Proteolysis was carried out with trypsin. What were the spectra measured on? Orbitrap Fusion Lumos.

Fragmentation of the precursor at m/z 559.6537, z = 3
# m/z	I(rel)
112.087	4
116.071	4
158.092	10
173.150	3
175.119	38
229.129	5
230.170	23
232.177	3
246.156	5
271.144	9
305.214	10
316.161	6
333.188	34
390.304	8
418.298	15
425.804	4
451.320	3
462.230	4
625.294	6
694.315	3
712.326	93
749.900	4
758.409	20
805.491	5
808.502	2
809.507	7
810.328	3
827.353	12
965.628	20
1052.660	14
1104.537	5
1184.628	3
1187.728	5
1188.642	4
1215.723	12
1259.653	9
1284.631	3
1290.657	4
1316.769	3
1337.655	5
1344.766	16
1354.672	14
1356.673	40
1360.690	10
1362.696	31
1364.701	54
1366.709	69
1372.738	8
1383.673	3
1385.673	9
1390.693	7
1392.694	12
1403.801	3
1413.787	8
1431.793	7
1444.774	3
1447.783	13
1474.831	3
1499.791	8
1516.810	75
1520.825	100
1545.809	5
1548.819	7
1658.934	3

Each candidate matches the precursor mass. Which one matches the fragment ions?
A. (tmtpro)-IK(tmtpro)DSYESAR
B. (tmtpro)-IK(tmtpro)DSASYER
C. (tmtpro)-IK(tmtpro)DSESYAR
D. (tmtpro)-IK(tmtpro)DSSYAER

Best fit: A
Count the b and y ions that match: 15 for A, 9 for B, 11 for C and 9 for D.

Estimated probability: 99%
Peak annotations: 175.119 is y(1); 246.156 is y(2); 333.188 is y(3); 462.230 is y(4); 625.294 is y(5); 712.326 is y(6); 827.353 is y(7); 1259.653 is y(8); 418.298 is b(1); 425.804 is b(2)++; 965.628 is b(3); 1052.660 is b(4); 1215.723 is b(5); 1344.766 is b(6); 1431.793 is b(7); 158.092 is y(1)-NH3; 229.129 is y(2)-NH3; 316.161 is y(3)-NH3; 694.315 is y(6)-H2O; 810.328 is y(7)-NH3; 1413.787 is b(7)-H2O; 390.304 is a(1); 1187.728 is a(5); 1316.769 is a(6); 1403.801 is a(7); 112.087 is R-NH3 immonium; 305.214 is whole tag